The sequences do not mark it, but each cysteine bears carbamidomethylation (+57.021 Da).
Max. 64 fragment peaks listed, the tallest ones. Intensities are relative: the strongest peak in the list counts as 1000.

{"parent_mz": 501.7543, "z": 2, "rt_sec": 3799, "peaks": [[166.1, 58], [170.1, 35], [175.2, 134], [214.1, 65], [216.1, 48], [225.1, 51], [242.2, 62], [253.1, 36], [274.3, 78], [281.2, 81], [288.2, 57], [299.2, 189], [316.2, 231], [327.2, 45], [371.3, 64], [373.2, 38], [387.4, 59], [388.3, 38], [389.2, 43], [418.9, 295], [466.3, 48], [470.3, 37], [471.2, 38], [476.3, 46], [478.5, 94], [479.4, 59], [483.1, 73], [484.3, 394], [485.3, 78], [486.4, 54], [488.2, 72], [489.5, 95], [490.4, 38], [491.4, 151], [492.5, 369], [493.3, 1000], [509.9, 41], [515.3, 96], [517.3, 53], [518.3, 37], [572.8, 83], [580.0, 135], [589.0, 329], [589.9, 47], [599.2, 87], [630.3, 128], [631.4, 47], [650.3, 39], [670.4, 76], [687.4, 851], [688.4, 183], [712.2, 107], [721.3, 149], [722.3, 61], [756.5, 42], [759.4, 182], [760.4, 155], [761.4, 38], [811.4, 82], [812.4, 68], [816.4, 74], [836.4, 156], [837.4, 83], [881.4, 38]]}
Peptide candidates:
#1 WEGDQLVR [confident]
Modifications: none; Error: +1.0 ppm; Backbone bonds with an ion: 7 of 7
Annotated peaks: y6 (687.4) | precursor-H2O 2+ (492.5) | b2 (316.2) | y6 13C (688.4) | y1 (175.2) | y5 (630.3) | b6-NH3 (712.2) | y4 (515.3) | b5-NH3 (599.2) | b7-NH3 (811.4) | y2 (274.3) | y6-NH3 (670.4) | y7 (816.4) | b4 (488.2) | y3 (387.4) | a2 (288.2) | y5 13C (631.4) | b3 (373.2)

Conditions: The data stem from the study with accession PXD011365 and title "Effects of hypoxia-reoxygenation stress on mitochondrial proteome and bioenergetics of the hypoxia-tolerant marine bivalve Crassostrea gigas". Sampled organism(s): Magallana gigas. Recorded for this sample: material: gill mitochondria; extract: phosphoprotein-enriched mitochondrial proteins. Proteolytic enzyme: trypsin. Fragmentation by CID. Fragment masses are of low resolution, good to about 0.5 m/z.